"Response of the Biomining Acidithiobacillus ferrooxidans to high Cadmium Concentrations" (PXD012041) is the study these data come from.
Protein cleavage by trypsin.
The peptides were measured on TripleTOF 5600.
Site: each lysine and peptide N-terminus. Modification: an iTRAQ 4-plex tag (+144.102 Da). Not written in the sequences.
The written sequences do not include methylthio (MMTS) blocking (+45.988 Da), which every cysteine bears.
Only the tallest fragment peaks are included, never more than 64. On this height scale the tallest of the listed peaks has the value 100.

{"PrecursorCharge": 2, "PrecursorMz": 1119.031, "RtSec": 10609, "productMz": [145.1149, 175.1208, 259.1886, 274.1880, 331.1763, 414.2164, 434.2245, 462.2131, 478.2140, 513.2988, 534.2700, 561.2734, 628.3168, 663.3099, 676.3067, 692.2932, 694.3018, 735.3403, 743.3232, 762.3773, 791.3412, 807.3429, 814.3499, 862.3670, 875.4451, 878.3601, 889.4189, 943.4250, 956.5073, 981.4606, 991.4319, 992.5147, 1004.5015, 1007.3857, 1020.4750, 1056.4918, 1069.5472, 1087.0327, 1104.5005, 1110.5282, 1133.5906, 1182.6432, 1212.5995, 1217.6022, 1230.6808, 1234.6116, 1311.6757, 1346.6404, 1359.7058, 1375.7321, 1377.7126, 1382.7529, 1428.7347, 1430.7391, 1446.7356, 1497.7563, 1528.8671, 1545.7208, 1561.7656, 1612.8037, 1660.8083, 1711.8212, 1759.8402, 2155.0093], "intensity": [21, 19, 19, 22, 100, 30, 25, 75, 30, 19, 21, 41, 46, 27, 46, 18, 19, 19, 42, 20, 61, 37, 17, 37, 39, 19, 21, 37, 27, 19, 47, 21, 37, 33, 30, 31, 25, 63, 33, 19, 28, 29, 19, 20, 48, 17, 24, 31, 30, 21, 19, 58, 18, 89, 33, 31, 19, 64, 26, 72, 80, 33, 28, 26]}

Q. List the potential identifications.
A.
* ADMVDDAELLELVEM[Oxidation]EVR | 99%

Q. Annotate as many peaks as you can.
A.
- y1, 175.1208
- y2, 274.1880
- b2, 331.1763
- a3, 434.2245
- b3, 462.2131
- b4, 561.2734
- b5, 676.3067
- b6, 791.3412
- b7, 862.3670
- y8-CH4SO, 956.5073
- b8, 991.4319
- b9, 1104.5005
- parent-NH3²⁺, 1110.5282
- y9, 1133.5906
- b10, 1217.6022
- b11, 1346.6404
- y11, 1375.7321
- y12-CH4SO, 1382.7529
- y12-H2O, 1428.7347
- y12, 1446.7356
- y13, 1561.7656
- y14-CH4SO, 1612.8037

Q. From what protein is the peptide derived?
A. Elongation factor Tu (tuf, A0A179BLI9), residues 138 to 155.